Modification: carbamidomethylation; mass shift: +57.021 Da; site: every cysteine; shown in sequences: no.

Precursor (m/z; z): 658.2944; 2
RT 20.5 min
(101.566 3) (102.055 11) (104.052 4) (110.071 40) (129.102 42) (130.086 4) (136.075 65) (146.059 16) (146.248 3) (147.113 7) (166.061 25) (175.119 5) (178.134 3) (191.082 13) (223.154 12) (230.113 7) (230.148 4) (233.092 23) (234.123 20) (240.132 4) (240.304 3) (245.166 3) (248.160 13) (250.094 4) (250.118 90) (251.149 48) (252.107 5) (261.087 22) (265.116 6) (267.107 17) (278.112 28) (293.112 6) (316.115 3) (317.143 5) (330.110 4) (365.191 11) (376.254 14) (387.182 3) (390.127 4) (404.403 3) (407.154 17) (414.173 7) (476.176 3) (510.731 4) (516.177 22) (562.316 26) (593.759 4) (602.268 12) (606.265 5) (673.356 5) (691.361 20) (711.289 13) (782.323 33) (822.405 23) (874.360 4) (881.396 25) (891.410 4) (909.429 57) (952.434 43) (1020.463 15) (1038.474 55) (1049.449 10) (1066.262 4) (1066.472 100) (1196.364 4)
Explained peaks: 147.113 (y1) | 248.160 (y2) | 376.254 (y3) | 562.316 (y5) | 691.361 (y6) | 822.405 (y7) | 909.429 (y8) | 1038.474 (y9) | 278.112 (b2) | 407.154 (b3) | 129.102 (y1-H2O) | 130.086 (y1-NH3) | 230.148 (y2-H2O) | 673.356 (y6-H2O) | 1020.463 (y9-H2O) | 510.731 (y9-H2O²⁺) | 261.087 (b2-NH3) | 390.127 (b3-NH3) | 476.176 (b4-H2O) | 250.118 (a2) | 265.116 (int(YE-CO)) | 293.112 (int(YE)) | 316.115 (int(EGE)) | 102.055 (imm E) | 104.052 (imm M) | 136.075 (imm Y)
Shortlist:
1) NYESMEGEKTK 99%
Chemical formula: C54H86N14O22S; Theoretical neutral mass: 1314.5762 Da; Share of listed intensity explained: 49%; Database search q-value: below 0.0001; Precursor neutral mass: 1314.574 Da
Likely also present: IHNAVAACSSMR, 2+, precursor 658.81. Ions: 175.119 (y1) | 251.149 (b2) | 365.191 (b3) | 711.289 (y6) | 782.323 (y7) | 881.396 (y8) | 952.434 (y9) | 1066.472 (y10)

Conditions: Sample from Mytilus edulis. Conditions of this sample: material: digestive gland mitochondria; extract: phosphoprotein enrichment; treatment: hypoxia-reoxygenation (10 min anoxia, 15 min reoxygenation). The protein sample was treated with trypsin for digestion. Instrument | Q Exactive.